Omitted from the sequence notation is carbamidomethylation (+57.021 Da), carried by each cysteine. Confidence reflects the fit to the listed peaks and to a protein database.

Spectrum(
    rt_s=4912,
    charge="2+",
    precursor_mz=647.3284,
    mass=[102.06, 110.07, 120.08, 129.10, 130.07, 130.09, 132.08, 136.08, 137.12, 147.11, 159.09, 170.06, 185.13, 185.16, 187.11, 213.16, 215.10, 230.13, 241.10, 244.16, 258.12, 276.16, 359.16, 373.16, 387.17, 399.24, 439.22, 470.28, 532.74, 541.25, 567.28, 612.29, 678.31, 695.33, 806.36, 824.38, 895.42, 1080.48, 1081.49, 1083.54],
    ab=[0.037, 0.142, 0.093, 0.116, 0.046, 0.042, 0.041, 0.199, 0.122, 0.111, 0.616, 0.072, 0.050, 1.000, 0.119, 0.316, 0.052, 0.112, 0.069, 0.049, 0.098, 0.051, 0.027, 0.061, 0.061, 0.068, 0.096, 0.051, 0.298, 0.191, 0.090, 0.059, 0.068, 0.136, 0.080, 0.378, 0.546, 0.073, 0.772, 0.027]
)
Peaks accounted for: y1+ (147.11), y2+ (276.16), y3+ (439.22), y4+ (567.28), y5+ (695.33), y6+ (824.38), y7+ (895.42), y8+ (1081.49), y8++ (541.25), b2+ (213.16), b3+ (399.24), b4+ (470.28), y1-H2O+ (129.10), y1-NH3+ (130.09), y5-NH3+ (678.31), y6-H2O+ (806.36), y8-NH3++ (532.74), a2+ (185.16), int(WA-CO) (230.13), int(WA) (258.12), int(WAE) (387.17), Imm-E (102.06), Imm-Y (136.08), Imm-W (159.09)
Best candidate: VIWAEQQYEK [high, 99%]
Elemental formula: C60H88N14O18; Calculated mass: 1292.6401 Da; From protein: Neuroendocrine convertase 1 (PCSK1, P29120); Residues: 96-105; Taxon: Homo sapiens; Precursor neutral mass: 1292.642 Da

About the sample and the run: Species: Homo sapiens. The digesting enzyme was trypsin. Method used for fragmentation: HCD.